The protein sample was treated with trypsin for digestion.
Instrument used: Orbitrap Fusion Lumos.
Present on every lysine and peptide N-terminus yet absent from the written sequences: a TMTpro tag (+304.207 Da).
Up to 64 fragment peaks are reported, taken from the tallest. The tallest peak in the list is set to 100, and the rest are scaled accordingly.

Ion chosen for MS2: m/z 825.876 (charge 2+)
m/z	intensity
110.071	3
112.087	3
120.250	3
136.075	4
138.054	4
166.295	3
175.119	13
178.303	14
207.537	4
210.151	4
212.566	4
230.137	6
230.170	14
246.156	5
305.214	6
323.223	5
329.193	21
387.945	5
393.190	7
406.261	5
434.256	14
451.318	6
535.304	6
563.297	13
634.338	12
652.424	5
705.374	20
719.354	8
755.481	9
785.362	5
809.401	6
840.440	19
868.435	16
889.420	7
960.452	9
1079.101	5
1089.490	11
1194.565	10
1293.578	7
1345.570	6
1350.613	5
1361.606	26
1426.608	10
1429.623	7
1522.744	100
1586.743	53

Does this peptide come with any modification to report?
Yes. What should be reported: oxidation on M6 and oxidation on M9.

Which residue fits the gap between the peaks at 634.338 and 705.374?
Gap 71.036: alanine (A), residue mass 71.037.

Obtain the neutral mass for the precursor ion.
It is 1649.737 Da, since (m/z − 1.00728) × 2 gives that value.

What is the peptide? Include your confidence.
EEAAYM(ox)QDM(ox)AR
Certainty: high
Alternative assignments: n/a

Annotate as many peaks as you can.
112.087  immonium R-NH3
136.075  immonium Y
175.119  y1
246.156  y2
305.214  intact tag
329.193  y3-CH4SO
393.190  y3
406.261  a1
434.256  b1
535.304  a2
563.297  b2
634.338  b3
705.374  b4
840.440  a5
868.435  b5
1194.565  b8-CH4SO

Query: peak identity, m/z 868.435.
The ion b5 accounts for m/z 868.435: the first 5 residues (EEAAY), charge 1+.

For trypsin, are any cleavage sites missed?
It has none.

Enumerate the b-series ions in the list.
b1, b2, b3, b4 and b5.